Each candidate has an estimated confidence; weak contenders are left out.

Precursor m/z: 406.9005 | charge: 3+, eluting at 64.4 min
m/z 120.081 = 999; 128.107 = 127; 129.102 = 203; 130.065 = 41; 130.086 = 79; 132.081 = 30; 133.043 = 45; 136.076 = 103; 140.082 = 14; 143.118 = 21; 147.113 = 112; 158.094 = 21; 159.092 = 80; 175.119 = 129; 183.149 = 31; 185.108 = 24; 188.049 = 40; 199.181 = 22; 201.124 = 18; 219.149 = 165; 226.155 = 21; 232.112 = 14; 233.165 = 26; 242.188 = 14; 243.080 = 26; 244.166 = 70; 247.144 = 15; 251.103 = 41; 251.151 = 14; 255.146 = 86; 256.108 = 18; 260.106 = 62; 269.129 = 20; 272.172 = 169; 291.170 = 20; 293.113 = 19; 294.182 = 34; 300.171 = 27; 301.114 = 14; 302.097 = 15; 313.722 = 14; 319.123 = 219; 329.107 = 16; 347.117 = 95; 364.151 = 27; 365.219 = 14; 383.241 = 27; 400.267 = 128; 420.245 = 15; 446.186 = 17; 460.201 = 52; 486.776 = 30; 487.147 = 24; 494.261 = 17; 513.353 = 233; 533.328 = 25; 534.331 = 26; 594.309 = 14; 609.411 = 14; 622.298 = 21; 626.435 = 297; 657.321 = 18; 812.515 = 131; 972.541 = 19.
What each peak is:
F immonium: 120.08
y(5): 626.44
y(4): 513.35
int(C(+57.02)W-CO): 319.12
y(2): 272.17
a(2): 219.15
y(6): 812.52
y(1): 175.12
y(3): 400.27
int(C(+57.02)W): 347.12
y(2)-NH3: 255.15
W immonium: 159.09
int(VC(+57.02)): 260.11
int(C(+57.02)WL): 460.20
C(cam) immonium: 133.04
y(7) 2+: 486.78
int(WL): 300.17
y(3)-NH3: 383.24
int(KP): 226.16
y(1)-NH3: 158.09
y(7): 972.54
int(VC(+57.02)W): 446.19
b(2): 247.14
y(5)-NH3: 609.41
int(IK): 242.19
int(VC(+57.02)-CO): 232.11
y(5) 2+: 313.72
Assignment: FVC(+57.02)WLIKPR
How sure: high, 99%
Not ruled out: nothing close
Formula: C59H91N15O11S
Theoretical neutral mass: 1217.6743 Da
Error: +4.4 ppm
Bond coverage: 7 of 8
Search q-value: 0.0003
Source protein: Na/Pi cotransporter family protein (TDE_1964, Q73LA1)
Location: 311-319
Residues the ladder does not order: F1-V2

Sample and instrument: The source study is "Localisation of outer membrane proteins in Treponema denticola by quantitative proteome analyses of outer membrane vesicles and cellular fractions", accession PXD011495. Species of origin: Treponema denticola ATCC 35405. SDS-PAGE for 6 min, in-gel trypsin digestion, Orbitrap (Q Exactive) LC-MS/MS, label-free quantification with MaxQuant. Conditions of this sample: strain: ATCC 35405. The digesting enzyme was trypsin. Data were collected with HCD fragmentation on Q Exactive.